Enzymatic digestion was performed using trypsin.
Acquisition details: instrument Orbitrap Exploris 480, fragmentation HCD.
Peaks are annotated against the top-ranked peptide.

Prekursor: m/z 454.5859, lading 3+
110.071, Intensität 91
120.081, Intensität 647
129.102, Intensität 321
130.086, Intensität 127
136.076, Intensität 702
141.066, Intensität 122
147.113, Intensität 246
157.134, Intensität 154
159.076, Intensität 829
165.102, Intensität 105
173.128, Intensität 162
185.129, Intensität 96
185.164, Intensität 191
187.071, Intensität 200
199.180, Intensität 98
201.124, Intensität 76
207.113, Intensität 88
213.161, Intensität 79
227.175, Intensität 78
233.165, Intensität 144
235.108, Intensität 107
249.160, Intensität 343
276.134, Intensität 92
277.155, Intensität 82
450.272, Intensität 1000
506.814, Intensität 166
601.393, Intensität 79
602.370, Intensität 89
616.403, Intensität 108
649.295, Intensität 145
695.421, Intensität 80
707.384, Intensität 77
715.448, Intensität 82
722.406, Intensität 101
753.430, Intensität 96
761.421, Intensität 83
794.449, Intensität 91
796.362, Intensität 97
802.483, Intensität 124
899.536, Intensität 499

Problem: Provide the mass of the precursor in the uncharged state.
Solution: It comes to 1360.736 Da, via (m/z − 1.00728) × 3.

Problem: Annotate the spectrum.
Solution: [(129.10, "y(1)-H2O"), (130.09, "y(1)-NH3"), (136.08, "imm(Y)"), (147.11, "y(1)"), (159.08, "a(2)"), (185.16, "internal-VL-CO"), (187.07, "b(2)"), (207.11, "internal-AY-CO"), (213.16, "internal-VL"), (235.11, "internal-AY"), (249.16, "internal-YL-CO"), (277.16, "internal-YL"), (450.27, "y(7)++"), (506.81, "y(8)++"), (616.40, "y(5)"), (753.43, "internal-PWKEVL"), (802.48, "y(6)"), (899.54, "y(7)")]

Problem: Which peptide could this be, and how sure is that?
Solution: DAYLPWKEVLK
Match confidence: almost certain, 99%

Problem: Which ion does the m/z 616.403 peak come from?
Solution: The peak at m/z 616.403 is the ion y(5), which here means the last 5 residues (KEVLK), charge 1+.

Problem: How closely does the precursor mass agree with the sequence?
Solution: The deviation from the calculated m/z of 454.5870 is -2.4 ppm.